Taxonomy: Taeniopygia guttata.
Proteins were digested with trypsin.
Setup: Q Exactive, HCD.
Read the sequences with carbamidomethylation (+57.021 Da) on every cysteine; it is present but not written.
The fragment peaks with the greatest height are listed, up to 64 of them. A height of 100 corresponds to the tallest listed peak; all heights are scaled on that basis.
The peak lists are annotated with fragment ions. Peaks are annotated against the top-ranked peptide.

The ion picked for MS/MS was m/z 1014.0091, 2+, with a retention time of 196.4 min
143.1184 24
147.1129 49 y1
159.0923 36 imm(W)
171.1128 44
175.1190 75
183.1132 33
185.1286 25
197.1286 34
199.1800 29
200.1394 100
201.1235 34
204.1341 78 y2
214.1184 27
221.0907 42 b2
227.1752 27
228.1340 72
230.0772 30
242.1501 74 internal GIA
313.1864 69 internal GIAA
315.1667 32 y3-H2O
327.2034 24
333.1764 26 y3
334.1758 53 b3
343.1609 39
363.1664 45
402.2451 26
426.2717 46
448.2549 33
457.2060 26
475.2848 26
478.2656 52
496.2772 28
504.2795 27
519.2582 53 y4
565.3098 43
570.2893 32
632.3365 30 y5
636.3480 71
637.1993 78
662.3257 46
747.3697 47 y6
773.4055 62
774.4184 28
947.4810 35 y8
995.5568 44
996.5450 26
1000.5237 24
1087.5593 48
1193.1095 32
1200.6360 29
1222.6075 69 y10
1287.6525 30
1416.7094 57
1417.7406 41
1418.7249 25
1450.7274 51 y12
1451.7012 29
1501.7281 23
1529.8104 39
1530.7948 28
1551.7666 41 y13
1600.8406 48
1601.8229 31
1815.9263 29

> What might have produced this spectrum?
{"YGIAATDIFQTVDLWEGK": "99%"}

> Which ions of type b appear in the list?
b2 and b3.

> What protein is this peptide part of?
Transgelin (LOC100229272, A0A674H2J6), residues 190 to 207.

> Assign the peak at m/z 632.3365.
m/z 632.3365 is assigned as y5, that is, the last 5 residues (LWEGK), charge 1+.